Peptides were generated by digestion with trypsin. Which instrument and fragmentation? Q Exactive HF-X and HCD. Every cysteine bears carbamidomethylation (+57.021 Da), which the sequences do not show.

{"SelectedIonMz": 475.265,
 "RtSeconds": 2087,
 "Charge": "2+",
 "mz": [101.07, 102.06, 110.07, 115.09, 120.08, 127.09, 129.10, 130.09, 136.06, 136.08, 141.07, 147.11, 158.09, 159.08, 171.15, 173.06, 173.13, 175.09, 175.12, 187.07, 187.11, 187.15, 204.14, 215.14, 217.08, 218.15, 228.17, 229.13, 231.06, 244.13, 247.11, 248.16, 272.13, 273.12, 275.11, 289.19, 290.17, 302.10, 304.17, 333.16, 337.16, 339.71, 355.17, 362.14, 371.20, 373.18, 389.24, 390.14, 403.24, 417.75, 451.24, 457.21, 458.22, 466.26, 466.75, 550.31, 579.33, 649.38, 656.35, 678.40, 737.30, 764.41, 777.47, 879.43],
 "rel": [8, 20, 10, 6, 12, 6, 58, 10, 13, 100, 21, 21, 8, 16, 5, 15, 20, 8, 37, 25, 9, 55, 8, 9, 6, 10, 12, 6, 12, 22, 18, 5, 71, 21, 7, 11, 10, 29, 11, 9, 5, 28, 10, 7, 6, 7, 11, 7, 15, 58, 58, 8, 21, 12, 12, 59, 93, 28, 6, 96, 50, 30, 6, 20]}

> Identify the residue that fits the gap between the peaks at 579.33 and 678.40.
The residue mass of valine (V) is 99.07, which matches the gap of 99.07.

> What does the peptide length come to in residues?
8 amino acid residues.

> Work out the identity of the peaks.
678.40 [y5], 579.33 [y4], 272.13 [b3], 417.75 [y7(2+)], 451.24 [y3], 175.12 [y1], 339.71 [y5(2+)], 244.13 [a3], 102.06 [E immonium], 173.06 [b2], 120.08 [F immonium], 466.26 [parent-18(2+)], 466.75 [parent-17(2+)], 389.24 [y6(2+)], 304.17 [y2], 290.17 [y4(2+)], 158.09 [y1-17], 777.47 [y6], 371.20 [b4]

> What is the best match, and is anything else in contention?
DGVVKFER (99%)

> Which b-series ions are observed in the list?
b2, b3 and b4.

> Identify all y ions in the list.
y1, y2, y3, y4, y5, y6 and y7.

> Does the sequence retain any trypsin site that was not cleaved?
Yes: after K5 (1 in all).